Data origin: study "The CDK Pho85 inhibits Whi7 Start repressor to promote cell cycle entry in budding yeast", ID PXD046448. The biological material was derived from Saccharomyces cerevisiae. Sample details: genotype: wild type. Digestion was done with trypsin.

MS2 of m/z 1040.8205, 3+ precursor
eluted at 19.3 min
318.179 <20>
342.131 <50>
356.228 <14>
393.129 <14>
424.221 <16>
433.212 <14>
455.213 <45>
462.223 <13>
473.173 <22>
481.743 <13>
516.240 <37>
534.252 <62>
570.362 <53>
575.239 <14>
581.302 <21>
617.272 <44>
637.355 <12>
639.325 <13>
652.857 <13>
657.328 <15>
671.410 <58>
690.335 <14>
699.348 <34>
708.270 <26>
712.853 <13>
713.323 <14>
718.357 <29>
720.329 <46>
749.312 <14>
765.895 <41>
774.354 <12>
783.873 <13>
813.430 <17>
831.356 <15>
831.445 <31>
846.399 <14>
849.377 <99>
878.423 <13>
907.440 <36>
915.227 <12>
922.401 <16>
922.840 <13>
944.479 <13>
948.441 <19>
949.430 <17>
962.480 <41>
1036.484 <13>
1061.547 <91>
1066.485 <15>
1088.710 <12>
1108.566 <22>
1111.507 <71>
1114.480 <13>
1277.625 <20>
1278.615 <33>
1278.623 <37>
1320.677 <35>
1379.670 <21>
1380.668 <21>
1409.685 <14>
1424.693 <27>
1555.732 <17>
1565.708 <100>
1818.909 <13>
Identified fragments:
318.179	y3 +NGK
433.212	y4 +N[Deamidated]
534.252	y5 +T
720.329	y6 +W
849.377	y7 +E
948.441	y8 +V
1111.507	y9 +Y
1565.708	y13
922.401	y15²⁺ +FM
356.228	b3 +KQV
570.362	b5 +TL
671.410	b6 +T
831.445	b7 +C[Carbamidomethyl]
962.480	b8 +M
481.743	b8²⁺
1061.547	b9 +V
1277.625	b11 +TD
639.325	b11²⁺
1424.693	b12 +F
712.853	b12²⁺
1555.732	b13 +M
516.240	y5-H2O
831.356	y7-H2O
774.354	y13-H2O²⁺
813.430	b7-H2O
944.479	b8-H2O
342.131	int PED
393.129	int TC[Carbamidomethyl]M
455.213	int PEDI
473.173	int MPED
ID: KQVTLTC[Carbamidomethyl]MVTDFMPEDIYVEWTN[Deamidated]NGK
Probability: 60%
Runners-up: KQVTLTC[Carbamidomethyl]MVTDFMPEDIYVEWTNN[Deamidated]GK (40%)
The doubt is over which residue is modified.